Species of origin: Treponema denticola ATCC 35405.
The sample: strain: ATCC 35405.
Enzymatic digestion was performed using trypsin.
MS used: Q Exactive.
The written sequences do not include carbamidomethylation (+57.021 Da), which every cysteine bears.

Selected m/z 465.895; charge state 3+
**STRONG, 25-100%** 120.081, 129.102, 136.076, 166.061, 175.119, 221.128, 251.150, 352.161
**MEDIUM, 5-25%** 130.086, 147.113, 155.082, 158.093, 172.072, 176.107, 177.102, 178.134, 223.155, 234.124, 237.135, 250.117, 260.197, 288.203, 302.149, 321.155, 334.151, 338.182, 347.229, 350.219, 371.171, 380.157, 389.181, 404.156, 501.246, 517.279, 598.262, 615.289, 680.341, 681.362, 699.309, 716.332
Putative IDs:
  KPGFSYTNYYR 0.99
Mods: none
Formula: C66H90N16O18
Calculated monoisotopic mass: 1394.6619 Da
Backbone bonds with an ion: 6 of 10
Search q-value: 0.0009
Termini: one end was not made by the enzyme
Order not fixed by the main ion series: K1-S5
Peaks accounted for:
- immonium Y, 136.076
- immonium F, 120.081
- y1, 175.119
- y4, 615.289
- y3, 501.246
- y2, 338.182
- int. PG, 155.082
- b5, 517.279
- y4-NH3, 598.262
- y1-NH3, 158.093
- y5, 716.332
- y2-NH3, 321.155
- int. PGF, 302.149
- b6, 680.341
- y5-NH3, 699.309
- int. PGFS, 389.181